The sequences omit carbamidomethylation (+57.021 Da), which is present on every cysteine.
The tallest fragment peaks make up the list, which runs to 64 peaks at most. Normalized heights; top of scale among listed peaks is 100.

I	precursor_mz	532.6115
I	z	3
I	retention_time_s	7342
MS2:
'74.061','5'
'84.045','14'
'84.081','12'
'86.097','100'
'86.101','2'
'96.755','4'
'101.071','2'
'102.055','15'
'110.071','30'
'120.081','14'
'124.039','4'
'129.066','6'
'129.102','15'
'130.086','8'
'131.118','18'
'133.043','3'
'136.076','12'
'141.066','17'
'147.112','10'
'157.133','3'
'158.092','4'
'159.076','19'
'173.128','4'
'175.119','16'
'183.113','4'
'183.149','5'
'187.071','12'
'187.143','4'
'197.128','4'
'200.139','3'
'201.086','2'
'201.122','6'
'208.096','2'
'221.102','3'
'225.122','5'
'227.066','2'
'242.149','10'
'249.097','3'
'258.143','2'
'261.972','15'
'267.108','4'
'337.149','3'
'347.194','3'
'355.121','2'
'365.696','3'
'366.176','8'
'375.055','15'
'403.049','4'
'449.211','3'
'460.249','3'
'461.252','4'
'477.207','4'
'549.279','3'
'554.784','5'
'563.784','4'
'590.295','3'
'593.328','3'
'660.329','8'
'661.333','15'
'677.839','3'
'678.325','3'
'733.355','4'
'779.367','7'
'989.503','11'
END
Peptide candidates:
- LQVEHPITECITR, 0.99
Calculated monoisotopic mass: 1594.8137 Da
Precursor mass error: -0.7 ppm
Intensity explained: 47%
Bond coverage: 7 of 12
Source protein: Propionyl-CoA carboxylase alpha chain, mitochondrial (TRIADDRAFT_49717, B3RM07)
Position in protein: 320-332
Precursor neutral mass: 1594.813 Da
Order not fixed by the main ion series: L1-Q2, V3-E4, P6-I7, C10-T12
What each peak is: {"imm. T": 74.061, "imm. E-H2O": 84.045, "imm. L/I": 86.097, "imm. Q": 101.071, "imm. E": 102.055, "imm. H": 110.071, "imm. C(cam)": 133.043, "y1-NH3": 158.092, "y1": 175.119, "b2-NH3": 225.122, "b2": 242.149, "int(VEH)": 366.176, "y4": 549.279, "y9-H2O^2": 554.784, "y9^2": 563.784, "b5-NH3": 590.295, "y11^2": 677.839, "y5": 678.325, "y12-NH3^2": 733.355, "y6": 779.367, "y8": 989.503}

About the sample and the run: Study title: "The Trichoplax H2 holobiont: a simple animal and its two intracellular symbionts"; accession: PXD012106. Material from Trichoplax sp. H2 was analysed. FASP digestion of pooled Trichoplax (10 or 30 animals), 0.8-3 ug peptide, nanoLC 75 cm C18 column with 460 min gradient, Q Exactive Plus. Digestion: trypsin. Fragmentation was done with HCD.